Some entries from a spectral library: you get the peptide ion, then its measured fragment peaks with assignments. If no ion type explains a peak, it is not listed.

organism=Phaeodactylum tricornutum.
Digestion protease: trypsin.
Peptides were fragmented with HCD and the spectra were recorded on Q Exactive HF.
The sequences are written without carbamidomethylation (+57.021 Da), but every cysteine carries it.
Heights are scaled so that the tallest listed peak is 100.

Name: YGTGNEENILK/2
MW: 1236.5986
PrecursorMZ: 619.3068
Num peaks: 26
102.055 3 immonium E
129.102 21 y1-H2O
130.086 19 y1-NH3
131.081 3 internal-GT-CO
136.076 100 immonium Y
141.066 4 internal-GT-H2O
147.113 27 y1
159.077 8 internal-GT
193.097 9 a2
200.138 4 internal-NI-CO
221.092 16 b2
228.134 4 internal-NI
242.186 3 y2-H2O
244.093 9 internal-NE
260.197 15 y2
357.176 3 internal-ENI
373.134 7 internal-NEE
487.325 7 y4
528.763 3 y10-H2O^2
616.363 8 y5
745.401 5 y6
859.446 5 y7
865.329 18 b8
916.476 11 y8
978.421 12 b9
1074.536 7 y10
Posterior probability: 0.99

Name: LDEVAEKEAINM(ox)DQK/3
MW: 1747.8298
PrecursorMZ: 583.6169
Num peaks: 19
101.072 20 immonium Q
102.056 19 immonium E
129.102 100 y1-H2O
130.087 22 y1-NH3
147.113 33 y1
201.123 63 a2
229.118 62 b2
257.160 13 y2-H2O
258.144 29 y2-NH3
275.172 17 y2
344.145 18 internal-DEV
358.162 19 b3
473.232 7 y4-CH4SO
587.280 13 y5-CH4SO
651.277 18 y5
680.337 31 b12^2
835.391 14 y7
900.449 7 y8-CH4SO
901.446 7 y8-CH4SO iso1
Posterior probability: 0.99

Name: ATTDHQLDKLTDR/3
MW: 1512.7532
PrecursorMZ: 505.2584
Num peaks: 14
110.071 72 immonium H
112.087 12 immonium R-NH3
145.097 18 a2
155.081 12 b2-H2O
158.092 10 y1-NH3
173.092 15 b2
175.119 100 y1
391.192 46 y3
563.302 15 y9^2
632.369 44 y5
747.407 14 y6
860.474 38 y7
971.506 12 y8-NH3
988.542 17 y8
Posterior probability: 0.99